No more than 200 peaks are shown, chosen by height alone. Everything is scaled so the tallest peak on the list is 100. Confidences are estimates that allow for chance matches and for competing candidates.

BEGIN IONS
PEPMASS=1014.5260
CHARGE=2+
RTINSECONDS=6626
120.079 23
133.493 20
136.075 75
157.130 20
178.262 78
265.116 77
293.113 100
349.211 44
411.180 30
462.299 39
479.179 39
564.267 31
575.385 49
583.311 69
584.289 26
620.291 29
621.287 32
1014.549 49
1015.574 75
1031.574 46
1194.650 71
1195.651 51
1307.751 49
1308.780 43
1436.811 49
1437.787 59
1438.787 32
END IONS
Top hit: YEEGIELYDEIVLITTK [99%]
Precursor error: +1.2 ppm | Bond coverage: 8 of 16 | Neutral mass: 2027.037 Da | Order not fixed by the main ion series: Y1-E2, E3-G4, Y8-V12, T15-K17
Assigned peaks: 136.075 -> Imm-Y, 265.116 -> a2, 293.113 -> b2, 349.211 -> y3, 462.299 -> y4, 479.179 -> b4, 575.385 -> y5, 1194.650 -> y10, 1195.651 -> y10 13C, 1307.751 -> y11, 1436.811 -> y12

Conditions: Experimental condition: organism: Saccharomyces cerevisiae. Proteolysis: trypsin. Ion dissociation was performed by HCD.